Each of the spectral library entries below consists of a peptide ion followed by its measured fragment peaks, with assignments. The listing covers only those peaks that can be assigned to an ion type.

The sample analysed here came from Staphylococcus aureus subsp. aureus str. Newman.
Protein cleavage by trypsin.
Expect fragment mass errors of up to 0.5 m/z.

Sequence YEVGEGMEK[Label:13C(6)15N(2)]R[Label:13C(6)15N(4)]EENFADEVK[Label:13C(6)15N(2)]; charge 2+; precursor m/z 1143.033
365.28; 11 "y3-H2O"
392.12; 10 "b3"
569.39; 11 "y5"
719.48; 7 "b12-H2O(2+)"
785.76; 8 "b13(2+)"
830.44; 21 "y7"
854.77; 57 "y14(2+)"
952.35; 100 "b16(2+)"
997.43; 87 "y17(2+)"
1052.75; 33 "y18-H2O(2+)"
1197.74; 8 "b10"
1237.80; 7 "y10-NH3"
1254.73; 10 "y10"
1326.81; 18 "b11"
1327.78; 15 "b11 iso1"
1390.80; 22 "y11"
1455.73; 15 "b12"
1519.88; 15 "y12"
Estimated confidence: 99%

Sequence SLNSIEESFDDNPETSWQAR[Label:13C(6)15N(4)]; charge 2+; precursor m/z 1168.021
384.24; 10 "b4-H2O or y3"
570.40; 18 "y4"
657.33; 32 "y5"
740.42; 7 "y6-H2O"
756.41; 7 "b7-NH3"
758.54; 33 "y6"
759.45; 8 "y6 iso1"
843.41; 7 "b8-NH3"
887.49; 8 "y7"
967.74; 8 "y16(2+)"
984.63; 100 "y8"
985.61; 36 "y8 iso1"
989.53; 7 "b9-H2O"
1068.06; 14 "y18(2+)"
1098.67; 36 "y9"
1099.68; 12 "y9 iso1"
1213.59; 18 "y10"
1214.67; 9 "y10 iso1"
1220.61; 6 "b11-NH3"
1237.60; 10 "b11"
1328.60; 44 "y11"
1329.76; 20 "y11 iso1"
1334.60; 8 "b12-NH3"
1351.62; 16 "b12"
1475.72; 25 "y12"
1476.84; 24 "y12 iso1"
1544.79; 7 "y13-H2O"
1562.75; 32 "y13"
1563.89; 31 "y13 iso1"
1674.82; 11 "y14-NH3"
1691.91; 20 "y14"
1692.93; 12 "y14 iso1"
1748.91; 7 "b16-NH3"
1803.92; 6 "y15-NH3"
1820.84; 20 "y15"
1821.90; 23 "y15 iso1"
Estimated confidence: 99%

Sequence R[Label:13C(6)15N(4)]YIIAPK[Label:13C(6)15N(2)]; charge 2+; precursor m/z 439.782
137.07; 6 "y1-H2O"
155.14; 2 "y1"
234.15; 12 "y2-H2O"
252.15; 24 "y2"
323.21; 5 "y3"
430.52; 29 "precursor-H2O(2+)"
528.32; 3 "a4"
556.38; 13 "b4"
599.41; 7 "a5"
609.44; 3 "b5-H2O"
627.42; 100 "b5"
628.40; 6 "b5 iso1"
694.42; 6 "y6-H2O"
Estimated confidence: 98%